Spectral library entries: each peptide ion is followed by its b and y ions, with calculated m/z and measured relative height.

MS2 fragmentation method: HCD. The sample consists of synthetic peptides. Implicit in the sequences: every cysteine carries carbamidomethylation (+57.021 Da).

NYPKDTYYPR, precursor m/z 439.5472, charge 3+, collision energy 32
136.589; 4 (y2 2+) | 175.119; 41 (y1) | 218.121; 3 (y3 2+) | 272.172; 94 (y2) | 278.114; 6 (b2)
375.166; 1 (b3) | 435.235; 79 (y3) | 471.738; 24 (y7 2+) | 520.264; 46 (y8 2+) | 598.298; 30 (y4)
601.796; 4 (y9 2+) | 618.288; 1 (b5) | 699.346; 42 (y5) | 719.336; 4 (b6) | 814.373; 100 (y6)
882.399; 2 (b7) | 942.468; 23 (y7)

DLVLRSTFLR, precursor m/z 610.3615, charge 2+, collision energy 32
175.119; 32 (y1) | 229.118; 25 (b2) | 288.203; 2 (y2) | 328.187; 11 (b3) | 390.230; 2 (y6 2+)
393.229; 1 (b7 2+) | 435.271; 2 (y3) | 441.271; 1 (b4) | 446.772; 2 (y7 2+) | 496.306; 4 (y8 2+)
536.319; 3 (y4) | 552.848; 100 (y9 2+) | 597.372; 4 (b5) | 623.351; 17 (y5) | 684.404; 1 (b6)
785.452; 4 (b7) | 892.536; 1 (y7) | 932.520; 11 (b8) | 1045.604; 15 (b9)

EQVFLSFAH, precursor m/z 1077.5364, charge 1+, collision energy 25
156.077; 44 (y1) | 227.114; 39 (y2) | 357.177; 22 (b3) | 374.182; 84 (y3) | 461.214; 100 (y4)
504.245; 35 (b4) | 574.298; 55 (y5) | 617.329; 27 (b5) | 704.361; 29 (b6) | 721.367; 67 (y6)
820.435; 25 (y7) | 851.430; 32 (b7) | 922.467; 89 (b8)

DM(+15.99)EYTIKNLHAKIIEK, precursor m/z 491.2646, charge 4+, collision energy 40
147.113; 100 (y1) | 263.070; 30 (b2) | 276.155; 55 (y2) | 315.713; 4 (y5 2+) | 351.231; 9 (y6 2+)
389.239; 46 (y3) | 392.112; 15 (b3) | 419.761; 30 (y7 2+) | 469.961; 11 (y12 3+) | 476.303; 9 (y8 2+)
502.324; 45 (y4) | 524.315; 11 (y13 3+) | 533.324; 35 (y9 2+) | 597.372; 38 (y10 2+) | 630.419; 19 (y5)
653.914; 10 (y11 2+) | 701.456; 31 (y6) | 704.438; 9 (y12 2+) | 838.515; 17 (y7) | 951.599; 4 (y8)
1065.641; 7 (y9) | 1193.736; 3 (y10)

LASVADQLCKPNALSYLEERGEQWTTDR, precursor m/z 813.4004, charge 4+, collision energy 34
175.119; 41 (y1) | 185.128; 46 (b2) | 272.160; 24 (b3) | 371.229; 3 (b4) | 391.194; 3 (y3)
442.266; 3 (b5) | 574.776; 4 (y9 2+) | 639.297; 14 (y10 2+) | 678.321; 3 (y5) | 685.352; 3 (b7)
703.818; 6 (y11 2+) | 722.347; 2 (y18 3+) | 760.360; 10 (y12 2+) | 765.045; 6 (y19 3+) | 806.379; 6 (y6)
818.389; 7 (y20 3+) | 841.892; 5 (y13 2+) | 856.083; 3 (y21 3+) | 885.408; 22 (y14 2+) | 898.770; 7 (y22 3+)
937.112; 12 (y23 3+) | 941.950; 9 (y15 2+) | 960.791; 27 (y24 3+) | 977.469; 9 (y16 2+) | 992.443; 5 (y8)
1022.824; 17 (y26 3+) | 1034.490; 6 (y17 2+) | 1046.503; 10 (y27 3+) | 1083.016; 100 (y18 2+) | 1147.064; 18 (y19 2+)
1148.544; 4 (y9) | 1227.079; 22 (y20 2+) | 1283.621; 9 (y21 2+)

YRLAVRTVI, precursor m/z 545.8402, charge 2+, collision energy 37
132.102; 24 (y1) | 231.170; 8 (y2) | 302.184; 2 (b5 2+) | 320.172; 23 (b2) | 380.235; 38 (b6 2+)
430.759; 17 (b7 2+) | 433.256; 4 (b3) | 464.309; 11 (y8 2+) | 480.293; 16 (b8 2+) | 488.319; 7 (y4)
504.293; 17 (b4) | 587.388; 14 (y5) | 603.361; 25 (b5) | 658.425; 60 (y6) | 771.509; 100 (y7)